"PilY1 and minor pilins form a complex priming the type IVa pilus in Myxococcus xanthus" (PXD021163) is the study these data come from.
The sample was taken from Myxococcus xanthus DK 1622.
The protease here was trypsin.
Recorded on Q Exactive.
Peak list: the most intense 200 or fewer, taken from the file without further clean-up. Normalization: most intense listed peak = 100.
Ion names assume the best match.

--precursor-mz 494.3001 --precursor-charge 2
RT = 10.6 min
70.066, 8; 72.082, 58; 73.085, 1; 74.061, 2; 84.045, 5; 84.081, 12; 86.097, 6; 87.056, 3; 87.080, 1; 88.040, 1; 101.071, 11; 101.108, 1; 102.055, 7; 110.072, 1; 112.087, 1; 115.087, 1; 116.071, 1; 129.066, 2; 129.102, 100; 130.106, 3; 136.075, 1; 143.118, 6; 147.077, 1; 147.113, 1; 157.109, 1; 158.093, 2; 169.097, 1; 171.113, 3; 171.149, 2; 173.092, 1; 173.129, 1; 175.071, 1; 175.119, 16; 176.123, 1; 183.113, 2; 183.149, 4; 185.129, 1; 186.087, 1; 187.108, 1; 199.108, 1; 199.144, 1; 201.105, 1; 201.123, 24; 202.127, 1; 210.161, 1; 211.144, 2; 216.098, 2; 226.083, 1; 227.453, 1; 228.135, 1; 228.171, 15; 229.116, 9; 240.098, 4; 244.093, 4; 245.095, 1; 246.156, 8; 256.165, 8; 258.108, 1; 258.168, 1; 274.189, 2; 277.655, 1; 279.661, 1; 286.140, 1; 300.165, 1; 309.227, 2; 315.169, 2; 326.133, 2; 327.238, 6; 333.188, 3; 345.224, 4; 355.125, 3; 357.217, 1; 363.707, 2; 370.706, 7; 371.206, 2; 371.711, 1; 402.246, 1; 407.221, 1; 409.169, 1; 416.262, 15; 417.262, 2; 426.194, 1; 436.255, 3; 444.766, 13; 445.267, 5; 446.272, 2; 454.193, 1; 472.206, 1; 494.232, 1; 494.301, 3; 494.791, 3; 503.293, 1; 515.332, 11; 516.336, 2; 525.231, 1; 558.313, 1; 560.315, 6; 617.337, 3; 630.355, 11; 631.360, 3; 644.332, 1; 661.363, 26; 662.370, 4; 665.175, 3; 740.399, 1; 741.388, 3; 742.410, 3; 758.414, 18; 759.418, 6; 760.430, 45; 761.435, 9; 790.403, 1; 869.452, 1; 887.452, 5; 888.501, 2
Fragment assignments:
175.12 → y1 +R
246.16 → y2 +A
333.19 → y3 +S
560.32 → y5 +NL
661.36 → y6 +T
760.43 → y7 +V
444.77 → y8^2 +K
228.17 → b2 +VK
327.24 → b3 +V
157.11 → y1-18
158.09 → y1-17
644.33 → y6-17
436.26 → y8-17^2
210.16 → b2-18
211.14 → b2-17
309.23 → b3-18
494.30 → precursor^2
173.13 → VT-28 internal
183.11 → VT-18 internal
201.12 → VT internal
216.10 → TN internal
228.14 → NL internal
315.17 → VTN internal
72.08 → imm(V)
74.06 → imm(T)
84.08 → imm(K-17)
86.10 → imm(L/I)
87.06 → imm(N)
101.11 → imm(K)
112.09 → imm(R-17)
73.09 → imm(V)+i
176.12 → y1+i
202.13 → VT internal+i
445.27 → y8^2+i
662.37 → y6+i
761.44 → y7+i
Sequences that fit:
1. VKVTNLSAR (0.99)
Modified residues: none
Theoretical neutral mass: 986.5873 Da
Precursor mass error: -1.7 ppm
Explained intensity: 47%
Cleavages seen: 7 of 8
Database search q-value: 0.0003
Protein: Alkaline phosphatase (MXAN_1389, Q1DCH7)
Location: 127-135
Organism: Myxococcus xanthus
Precursor neutral mass: 986.586 Da
Probably mixed in: VEQDVAVAR [z=2] - b2 229.12, y3 345.22, y4 416.26, b4 472.21, y5 515.33, y6 630.36, y7 758.41, y8 887.45